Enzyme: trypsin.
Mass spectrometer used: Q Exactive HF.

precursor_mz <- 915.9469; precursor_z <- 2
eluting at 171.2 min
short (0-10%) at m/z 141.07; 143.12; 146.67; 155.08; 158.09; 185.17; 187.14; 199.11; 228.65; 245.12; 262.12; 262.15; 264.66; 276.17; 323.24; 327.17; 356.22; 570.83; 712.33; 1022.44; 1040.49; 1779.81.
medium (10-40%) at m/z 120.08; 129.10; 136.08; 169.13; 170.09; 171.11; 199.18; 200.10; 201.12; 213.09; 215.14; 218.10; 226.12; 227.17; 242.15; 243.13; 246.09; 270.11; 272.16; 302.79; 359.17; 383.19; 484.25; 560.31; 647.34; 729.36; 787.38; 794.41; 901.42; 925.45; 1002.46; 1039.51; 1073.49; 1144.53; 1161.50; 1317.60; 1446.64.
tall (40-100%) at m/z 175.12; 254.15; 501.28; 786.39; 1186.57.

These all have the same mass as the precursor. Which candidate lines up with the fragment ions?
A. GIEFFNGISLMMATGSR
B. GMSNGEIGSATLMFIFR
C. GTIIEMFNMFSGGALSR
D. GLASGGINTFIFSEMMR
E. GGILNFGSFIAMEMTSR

C fits best. Ion matches (b and y): 3 for A, 1 for B, 10 for C, 3 for D and 2 for E.

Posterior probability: 0.99
Ion assignments: 120.08 imm(F) | 141.07 b2-H2O | 158.09 y1-NH3 | 175.12 y1 | 242.15 GAL internal | 245.12 y2-NH3 | 254.15 b3-H2O | 262.15 y2 | 272.16 b3 | 356.22 IIE internal | 560.31 y6 | 647.34 y7 | 794.41 y8 | 925.45 y9 | 1186.57 y11 | 1317.60 y12 | 1446.64 y13